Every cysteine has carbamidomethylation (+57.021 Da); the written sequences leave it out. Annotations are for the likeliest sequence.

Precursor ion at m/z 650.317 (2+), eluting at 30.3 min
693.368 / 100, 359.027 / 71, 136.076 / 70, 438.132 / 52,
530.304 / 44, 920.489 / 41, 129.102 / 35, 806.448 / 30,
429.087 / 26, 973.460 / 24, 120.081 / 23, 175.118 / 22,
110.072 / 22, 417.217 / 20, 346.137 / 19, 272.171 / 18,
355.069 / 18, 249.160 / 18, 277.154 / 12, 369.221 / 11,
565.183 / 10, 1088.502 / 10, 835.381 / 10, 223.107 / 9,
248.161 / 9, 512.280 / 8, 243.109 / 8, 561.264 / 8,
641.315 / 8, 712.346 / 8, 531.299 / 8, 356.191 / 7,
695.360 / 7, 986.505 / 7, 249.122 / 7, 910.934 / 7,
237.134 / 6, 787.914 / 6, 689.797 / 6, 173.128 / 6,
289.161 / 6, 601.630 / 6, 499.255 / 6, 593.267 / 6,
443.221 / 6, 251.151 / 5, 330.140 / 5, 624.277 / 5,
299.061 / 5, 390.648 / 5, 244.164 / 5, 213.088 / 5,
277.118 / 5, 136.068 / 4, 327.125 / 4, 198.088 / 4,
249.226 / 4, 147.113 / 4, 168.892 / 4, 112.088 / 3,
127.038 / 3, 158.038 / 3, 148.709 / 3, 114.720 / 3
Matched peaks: y1 +R = 175.12 | y2 +N = 289.16 | y3 +Q = 417.22 | y4 +I = 530.30 | y5 +Y = 693.37 | y6 +I = 806.45 | y7 +N = 920.49 | a2 = 223.11 | parent-H2O^2 = 641.32 | internal IQN = 356.19 | imm R-NH3 = 112.09 | imm Y = 136.08
Leading candidate: YSQ[+0.9840]NIYIQNR
Reliability: fairly confident, 90%
Other contenders: YSQNIYIQNR selected as M+1, doubtful, 10%
Formula: C57H86N16O19
Theoretical neutral mass: 1298.6255 Da
Share of listed intensity explained: 38%
Protein: Plakophilin-2 (PKP2, Q99959)
Residues: 626-635
Species: Homo sapiens
Measured neutral mass: 1298.619 Da

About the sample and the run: The specimen is from Homo sapiens. Enzyme used for proteolysis: trypsin. The peptide ions were fragmented by HCD.